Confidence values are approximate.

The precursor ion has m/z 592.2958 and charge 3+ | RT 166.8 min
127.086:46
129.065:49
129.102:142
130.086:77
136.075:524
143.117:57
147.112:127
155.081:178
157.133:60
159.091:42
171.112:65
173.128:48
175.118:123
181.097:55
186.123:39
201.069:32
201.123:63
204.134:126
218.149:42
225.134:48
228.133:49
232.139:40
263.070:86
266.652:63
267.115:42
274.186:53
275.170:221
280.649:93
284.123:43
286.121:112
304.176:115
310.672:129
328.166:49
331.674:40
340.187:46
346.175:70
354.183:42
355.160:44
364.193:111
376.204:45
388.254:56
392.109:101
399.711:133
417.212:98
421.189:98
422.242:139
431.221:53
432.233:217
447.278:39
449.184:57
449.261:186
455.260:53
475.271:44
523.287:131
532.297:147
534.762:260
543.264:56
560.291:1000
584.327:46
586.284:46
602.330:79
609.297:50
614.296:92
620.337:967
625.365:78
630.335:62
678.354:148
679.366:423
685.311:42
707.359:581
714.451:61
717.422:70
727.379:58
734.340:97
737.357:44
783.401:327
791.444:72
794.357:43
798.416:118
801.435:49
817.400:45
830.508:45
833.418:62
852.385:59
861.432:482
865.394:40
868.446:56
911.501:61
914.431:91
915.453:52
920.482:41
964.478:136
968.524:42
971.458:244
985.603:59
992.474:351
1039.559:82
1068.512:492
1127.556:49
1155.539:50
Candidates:
1. RFQQFPGMYPTFAGK (confident)
Chemical formula: C84H119N21O20S
Precursor mass error: -0.3 ppm
Share of listed intensity explained: 69%
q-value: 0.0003
Measured neutral mass: 1773.866 Da
Stretches of unproven order: R1-F2
Peaks accounted for:
127.086	int PG-CO
129.065	int AG
129.102	y1-H2O
130.086	y1-NH3
136.075	Y immonium
147.112	y1
155.081	int PG
186.123	y2-H2O
204.134	y2
275.170	y3
280.649	b4++
286.121	int PGM
304.176	b2
310.672	y6++
328.166	int PTF-H2O
346.175	int PTF
354.183	b5++
417.212	int PTFA
422.242	y4
431.221	b7++
432.233	b3
449.184	int PGMY
523.287	y5
532.297	a4
534.762	y10++
543.264	b4-NH3
560.291	b4
586.284	p-H2O+++
602.330	y6-H2O
620.337	y6
679.366	a5
707.359	b5
783.401	y7
861.432	b7
914.431	y8
964.478	a8
971.458	y9
992.474	b8
1068.512	y10
1155.539	b9

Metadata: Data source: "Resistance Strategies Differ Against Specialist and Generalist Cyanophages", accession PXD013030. Experimental condition: organism: Synechococcus; treatment: cyanophage infection. Protease used: trypsin. Acquired on Q Exactive with HCD.